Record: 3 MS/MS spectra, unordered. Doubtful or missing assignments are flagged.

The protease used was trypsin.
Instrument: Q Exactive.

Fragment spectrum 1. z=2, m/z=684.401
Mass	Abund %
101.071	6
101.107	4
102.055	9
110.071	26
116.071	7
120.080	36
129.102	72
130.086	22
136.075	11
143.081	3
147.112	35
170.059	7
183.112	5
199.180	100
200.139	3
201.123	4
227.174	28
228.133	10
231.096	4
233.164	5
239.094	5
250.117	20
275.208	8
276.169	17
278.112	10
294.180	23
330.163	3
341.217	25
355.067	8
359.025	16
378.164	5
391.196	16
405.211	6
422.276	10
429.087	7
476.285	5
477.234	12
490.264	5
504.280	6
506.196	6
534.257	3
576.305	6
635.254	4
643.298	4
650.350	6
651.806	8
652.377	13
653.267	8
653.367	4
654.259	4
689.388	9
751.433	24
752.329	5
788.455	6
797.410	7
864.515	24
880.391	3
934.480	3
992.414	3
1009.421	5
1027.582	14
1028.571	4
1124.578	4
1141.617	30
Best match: LINYLVTEFKK (almost certain, 99%)
Modified residues: none
Neutral mass: 1366.787 Da
Residues whose order the peaks leave open: V6-E8
Assigned peaks: 147.112 is y_1, 275.208 is y_2, 422.276 is y_3, 751.433 is y_6, 864.515 is y_7, 1027.582 is y_8, 1141.617 is y_9, 227.174 is b_2, 341.217 is b_3, 504.280 is b_4, 129.102 is y_1-H2O, 130.086 is y_1-NH3, 199.180 is a_2, 476.285 is a_4, 183.112 is int. VT-H2O, 200.139 is int. IN-CO, 201.123 is int. VT, 228.133 is int. IN, 231.096 is int. TE, 250.117 is int. NY-CO, 276.169 is int. FK, 278.112 is int. NY, 330.163 is int. VTE, 378.164 is int. TEF, 391.196 is int. INY, 405.211 is int. EFK, 477.234 is int. VTEF, 490.264 is int. NYLV, 101.107 is K immonium, 102.055 is E immonium, 120.080 is F immonium, 136.075 is Y immonium

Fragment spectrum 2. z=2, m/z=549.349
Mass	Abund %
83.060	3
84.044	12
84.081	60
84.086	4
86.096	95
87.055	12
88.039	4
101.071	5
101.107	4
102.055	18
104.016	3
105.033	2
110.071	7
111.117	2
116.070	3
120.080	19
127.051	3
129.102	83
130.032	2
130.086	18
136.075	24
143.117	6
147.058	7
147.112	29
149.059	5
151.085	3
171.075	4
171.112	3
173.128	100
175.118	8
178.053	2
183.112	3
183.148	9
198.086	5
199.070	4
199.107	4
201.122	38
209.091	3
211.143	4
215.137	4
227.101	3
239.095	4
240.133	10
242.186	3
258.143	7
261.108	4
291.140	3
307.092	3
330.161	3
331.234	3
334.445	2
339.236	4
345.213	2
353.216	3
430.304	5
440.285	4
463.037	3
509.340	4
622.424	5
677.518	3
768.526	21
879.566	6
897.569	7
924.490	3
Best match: SIEPLKVALK (about even, 55%); alternatively other (about even, 45%)
Neutral mass: 1096.683 Da
Assigned peaks: 147.112 is y_1, 331.234 is y_3, 430.304 is y_4, 768.526 is y_7, 897.569 is y_8, 201.122 is b_2, 330.161 is b_3, 129.102 is y_1-H2O, 130.086 is y_1-NH3, 242.186 is y_2-H2O, 879.566 is y_8-H2O, 440.285 is y_8-H2O++, 183.112 is b_2-H2O, 173.128 is a_2, 143.117 is int. VA-CO, 171.112 is int. VA, 183.148 is int. PL-CO, 199.107 is int. EP-CO, 209.091 is int. EP-H2O, 211.143 is int. PL, 227.101 is int. EP, 339.236 is int. PLK, 509.340 is int. PLKVA, 622.424 is int. PLKVAL, 84.044 is E-H2O immonium, 84.081 is K-NH3 immonium, 86.096 is L/I immonium, 101.107 is K immonium, 102.055 is E immonium

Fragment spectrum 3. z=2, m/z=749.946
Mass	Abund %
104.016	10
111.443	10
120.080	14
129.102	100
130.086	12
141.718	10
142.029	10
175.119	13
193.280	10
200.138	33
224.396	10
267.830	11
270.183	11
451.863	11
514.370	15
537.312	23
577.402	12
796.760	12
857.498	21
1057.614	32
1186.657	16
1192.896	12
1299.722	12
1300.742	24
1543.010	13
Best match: AKLESLVEDLILR (almost certain, 99%)
Modified residues: none
Neutral mass: 1497.877 Da
Residues whose order the peaks leave open: A1-K2, S5-L6, V7-D9
Assigned peaks: 175.119 is y_1, 514.370 is y_4, 857.498 is y_7, 1057.614 is y_9, 1186.657 is y_10, 1299.722 is y_11, 200.138 is b_2